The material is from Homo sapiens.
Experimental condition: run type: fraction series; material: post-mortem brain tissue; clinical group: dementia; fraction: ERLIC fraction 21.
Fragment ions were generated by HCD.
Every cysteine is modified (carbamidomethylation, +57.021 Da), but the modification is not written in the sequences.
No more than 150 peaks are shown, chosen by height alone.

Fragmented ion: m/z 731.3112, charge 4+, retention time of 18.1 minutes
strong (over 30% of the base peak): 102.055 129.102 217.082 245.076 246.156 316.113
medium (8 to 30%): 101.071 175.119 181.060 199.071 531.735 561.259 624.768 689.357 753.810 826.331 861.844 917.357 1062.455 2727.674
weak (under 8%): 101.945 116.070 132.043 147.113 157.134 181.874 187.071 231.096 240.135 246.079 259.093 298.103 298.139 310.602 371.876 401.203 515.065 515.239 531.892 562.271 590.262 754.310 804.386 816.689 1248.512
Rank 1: DEAIEKGEAEQSEEEADEEDKAEDAR (90%)
Chemical formula: C115H180N32O57 | Theoretical neutral mass: 2921.2170 Da | Precursor error: -0.4 ppm | Matched intensity: 72% | Cleavages seen: 11 of 25 | From protein: Microtubule-associated protein 1B (MAP1B, P46821) | Location: 1005-1030 | Species: Homo sapiens | Measured neutral mass: 2921.216 Da | Order not fixed by the main ion series: D1-E2, I4-Q11, S12-E13, A16-D17, A22-D24
Peaks accounted for: 101.07 -> Q immonium | 102.06 -> E immonium | 175.12 -> y1 | 187.07 -> internal-GE | 217.08 -> a2 | 231.10 -> internal-EE-28 | 245.08 -> b2 | 246.08 -> b2 isotope | 246.16 -> y2 | 259.09 -> internal-EE | 298.10 -> b3-18 | 316.11 -> b3 | 531.74 -> y9^2+ | 561.26 -> y5 | 624.77 -> y11^2+ | 689.36 -> y6 | 753.81 -> y13^2+ | 754.31 -> y13^2+ isotope | 804.39 -> y7 | 861.84 -> y15^2+ | 917.36 -> y16-17^2+ | 1062.46 -> y9 | 1248.51 -> y11